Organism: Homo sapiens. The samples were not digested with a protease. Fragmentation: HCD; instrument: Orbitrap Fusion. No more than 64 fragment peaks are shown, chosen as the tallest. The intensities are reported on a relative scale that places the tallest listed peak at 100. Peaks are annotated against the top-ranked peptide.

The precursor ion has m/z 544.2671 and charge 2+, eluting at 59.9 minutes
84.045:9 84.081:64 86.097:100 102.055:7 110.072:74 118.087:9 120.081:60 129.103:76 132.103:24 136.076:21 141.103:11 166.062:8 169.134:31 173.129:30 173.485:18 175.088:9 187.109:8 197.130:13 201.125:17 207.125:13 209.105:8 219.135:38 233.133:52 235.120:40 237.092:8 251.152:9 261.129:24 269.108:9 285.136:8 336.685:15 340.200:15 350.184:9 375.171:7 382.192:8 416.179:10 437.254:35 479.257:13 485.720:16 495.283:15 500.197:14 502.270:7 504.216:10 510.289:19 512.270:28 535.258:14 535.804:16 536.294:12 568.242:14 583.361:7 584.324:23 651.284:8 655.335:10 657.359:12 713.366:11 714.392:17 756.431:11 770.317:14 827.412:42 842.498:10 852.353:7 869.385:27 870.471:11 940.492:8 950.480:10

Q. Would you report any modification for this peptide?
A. Yes, it carries oxidation on M1.

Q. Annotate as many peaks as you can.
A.
132.103: y1
340.200: y3
437.254: y4
584.324: y5
713.366: y6
827.412: y7
940.492: y8
261.129: b2
375.171: b3
504.216: b4
651.284: b5
197.130: b2-CH4SO
233.133: a2
512.270: parent-CH4SO++
535.258: parent-H2O++
382.192: internal-FPH
84.045: imm E-H2O
86.097: imm L/I
102.055: imm E
110.072: imm H
120.081: imm F

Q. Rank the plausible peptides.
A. M(+15.99)LNEFPHAI
Estimated confidence: 99%
Likely interfering peptide: KLMHFVNSL [z=2] - y2 219.135, b4 510.289, b5 657.359, b6 756.431, b7 870.471